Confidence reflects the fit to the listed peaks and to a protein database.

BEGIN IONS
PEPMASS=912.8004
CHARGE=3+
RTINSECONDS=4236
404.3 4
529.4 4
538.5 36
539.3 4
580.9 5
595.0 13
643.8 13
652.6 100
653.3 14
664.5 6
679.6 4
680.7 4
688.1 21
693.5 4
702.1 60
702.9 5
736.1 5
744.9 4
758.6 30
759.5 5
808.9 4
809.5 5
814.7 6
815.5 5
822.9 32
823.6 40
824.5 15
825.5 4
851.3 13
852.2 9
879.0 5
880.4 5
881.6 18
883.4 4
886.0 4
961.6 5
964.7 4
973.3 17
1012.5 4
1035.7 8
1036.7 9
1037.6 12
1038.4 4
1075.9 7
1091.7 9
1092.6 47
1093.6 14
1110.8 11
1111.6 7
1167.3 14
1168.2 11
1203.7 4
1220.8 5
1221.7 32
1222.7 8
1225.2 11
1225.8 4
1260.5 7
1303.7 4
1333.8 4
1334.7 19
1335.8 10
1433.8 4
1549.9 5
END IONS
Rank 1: [+27.9949]-IQVRLGEHNINVLEGNEQFVNSAK (long shot, 35%)
Measured neutral mass: 2735.379 Da
Labelled peaks: b9++ = 538.5; b14++ = 822.9; b10++ = 595.0; b15++ = 851.3; y22-H2O++ = 1225.2; y9 or b18++ = 1036.7; b22++ = 1260.5; b8 = 961.6

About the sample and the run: Sample from Mus musculus. The study asks which proteins assemble with the endosomal chloride/proton exchangers ClC-3, ClC-4 and ClC-5, and identifies TMEM9 and TMEM9B as their beta-subunits. Membranes from mouse brains of several genotypes (wild type, transgenic Venus-ClC-3, TMEM9 or TMEM9B knockout) were solubilized and affinity-purified with several antibodies against TMEM9, TMEM9B or GFP, with control IgG as negative control, followed by mass spectrometry. The proteins had been digested by trypsin. The peptide ions were fragmented by CID; the mass spectrometer was LTQ Orbitrap Elite. Fragment masses are of low resolution, good to about 0.5 m/z.